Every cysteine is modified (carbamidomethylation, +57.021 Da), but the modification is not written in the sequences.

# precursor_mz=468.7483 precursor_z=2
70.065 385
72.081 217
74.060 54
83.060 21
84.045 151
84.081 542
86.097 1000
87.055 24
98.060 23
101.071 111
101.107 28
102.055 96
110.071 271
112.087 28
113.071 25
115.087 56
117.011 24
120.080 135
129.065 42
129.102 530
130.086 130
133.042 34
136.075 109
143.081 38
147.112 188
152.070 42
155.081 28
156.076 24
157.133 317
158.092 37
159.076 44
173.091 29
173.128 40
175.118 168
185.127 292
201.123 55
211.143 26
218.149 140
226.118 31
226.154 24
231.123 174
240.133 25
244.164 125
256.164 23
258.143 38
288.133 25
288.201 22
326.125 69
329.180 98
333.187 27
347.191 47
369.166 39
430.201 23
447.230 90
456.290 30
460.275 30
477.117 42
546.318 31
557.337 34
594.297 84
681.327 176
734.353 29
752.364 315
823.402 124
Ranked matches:
1) LAASFNASR, very strong, 99%
Modifications: none
Calculated mass: 935.4825 Da
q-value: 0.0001
From protein: acetyl-CoA C-acyltransferase (AaeL_AAEL002296, A0A1S4F1C3)
Position in protein: 220-228
Peak labels: 86.097 (immonium L/I), 87.055 (immonium N), 112.087 (immonium R-NH3), 120.080 (immonium F), 157.133 (a2+), 158.092 (y1-NH3+), 175.118 (y1+), 185.127 (b2+), 256.164 (b3+), 333.187 (y3+), 430.201 (y4-NH3+), 447.230 (y4+), 594.297 (y5+), 681.327 (y6+), 734.353 (y7-H2O+), 752.364 (y7+), 823.402 (y8+)

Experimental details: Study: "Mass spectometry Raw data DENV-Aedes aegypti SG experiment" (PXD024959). Species listed for the study: Aedes aegypti and Dengue virus. The sample was digested using trypsin.